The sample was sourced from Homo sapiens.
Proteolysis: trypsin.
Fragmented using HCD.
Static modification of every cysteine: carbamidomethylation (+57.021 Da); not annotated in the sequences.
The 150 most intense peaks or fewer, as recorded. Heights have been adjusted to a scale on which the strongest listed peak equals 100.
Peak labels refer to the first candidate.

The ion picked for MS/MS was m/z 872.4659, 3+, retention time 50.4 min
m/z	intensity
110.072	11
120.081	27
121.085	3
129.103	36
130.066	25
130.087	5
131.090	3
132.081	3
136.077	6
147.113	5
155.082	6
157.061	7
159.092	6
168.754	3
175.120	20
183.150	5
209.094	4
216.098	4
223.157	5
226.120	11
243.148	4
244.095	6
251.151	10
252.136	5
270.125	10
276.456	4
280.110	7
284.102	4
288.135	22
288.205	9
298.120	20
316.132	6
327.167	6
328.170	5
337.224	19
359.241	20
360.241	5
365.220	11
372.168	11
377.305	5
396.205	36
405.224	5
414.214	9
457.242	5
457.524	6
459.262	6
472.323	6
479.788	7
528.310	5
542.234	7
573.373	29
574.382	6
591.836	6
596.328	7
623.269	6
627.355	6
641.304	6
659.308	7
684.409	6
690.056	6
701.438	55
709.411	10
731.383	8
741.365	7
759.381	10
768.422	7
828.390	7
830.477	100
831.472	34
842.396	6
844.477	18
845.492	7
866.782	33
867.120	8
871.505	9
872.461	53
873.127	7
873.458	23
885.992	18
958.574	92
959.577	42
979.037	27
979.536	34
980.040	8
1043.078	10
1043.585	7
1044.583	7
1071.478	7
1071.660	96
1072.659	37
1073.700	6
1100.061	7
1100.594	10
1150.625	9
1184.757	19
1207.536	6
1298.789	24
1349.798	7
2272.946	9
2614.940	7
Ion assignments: W immonium at 159.092 | y1 at 175.120 | internal TN at 216.098 | internal NK at 243.148 | internal NE at 244.095 | a2 at 288.135 | y2 at 288.205 | b2-H2O at 298.120 | b2 at 316.132 | y3 at 359.241 | y3 13C at 360.241 | internal TQNI at 457.242 | y4 at 472.323 | y8(2+) at 479.788 | y5 at 573.373 | y5 13C at 574.382 | b5-H2O at 641.304 | b5 at 659.308 | y6-NH3 at 684.409 | y6 at 701.438 | y7 at 830.477 | prec-NH3(3+) at 866.782 | prec-NH3(3+) 13C at 867.120 | prec(3+) at 872.461 | y15(2+) at 885.992 | y8 at 958.574 | y8 13C at 959.577 | y16(2+) at 979.037 | y16(2+) 13C at 979.536 | y16(2+) 13C2 at 980.040 | y17(2+) at 1043.078 | y17(2+) 13C at 1043.585 | y9 at 1071.660 | y9 13C at 1072.659 | y19(2+) at 1150.625 | y10 at 1184.757 | y11 at 1298.789
Putative peptide: EWTNKWNETQNILKEQTLALR (very likely, 90%)
Modified residues: none
Molecular formula: C116H183N33O36
Calculated monoisotopic mass: 2614.3503 Da
Source protein: Kinesin-like protein KIF16B (KIF16B, Q96L93)
Location: 421-441
Residues whose order the peaks leave open: E1-W2, T3-N4, N7-Q10